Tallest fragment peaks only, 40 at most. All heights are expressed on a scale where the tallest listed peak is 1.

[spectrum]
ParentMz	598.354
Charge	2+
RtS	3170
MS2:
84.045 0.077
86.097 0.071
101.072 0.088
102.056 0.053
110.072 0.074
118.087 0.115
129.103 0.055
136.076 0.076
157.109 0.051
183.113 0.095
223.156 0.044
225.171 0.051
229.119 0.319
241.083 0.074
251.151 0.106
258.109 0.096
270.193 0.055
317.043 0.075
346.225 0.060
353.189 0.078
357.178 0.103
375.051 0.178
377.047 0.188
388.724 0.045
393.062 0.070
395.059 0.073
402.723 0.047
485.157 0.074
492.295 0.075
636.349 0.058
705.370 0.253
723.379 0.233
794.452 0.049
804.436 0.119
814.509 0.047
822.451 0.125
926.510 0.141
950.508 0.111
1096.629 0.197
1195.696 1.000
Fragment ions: 1195.70 = parent, 926.51 = y8, 118.09 = y1, 136.08 = imm. Y, 86.10 = imm. L/I, 270.19 = b2, 814.51 = b7
Top hit: RLPPPPRYTV
Reliability: probable
PTMs: none
Monoisotopic mass: 1194.6873 Da
Cleavages seen: 3 of 9
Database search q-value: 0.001
Protein: Mitochondrial proton/calcium exchanger protein (LETM1, O95202)
Taxon: Homo sapiens
Likely co-fragmented peptide: HLLQSGSVQEV (2+, m/z 598.82): 251.15 = b2, 492.30 = b4, 636.35 = b6, 723.38 = b7, 822.45 = b8, 950.51 = b9

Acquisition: Source species: Homo sapiens. Recorded for this sample: extract: MHC class I immunoprecipitated peptides. Sample preparation did not include digestion with a protease. What were the spectra measured on? orbitrap.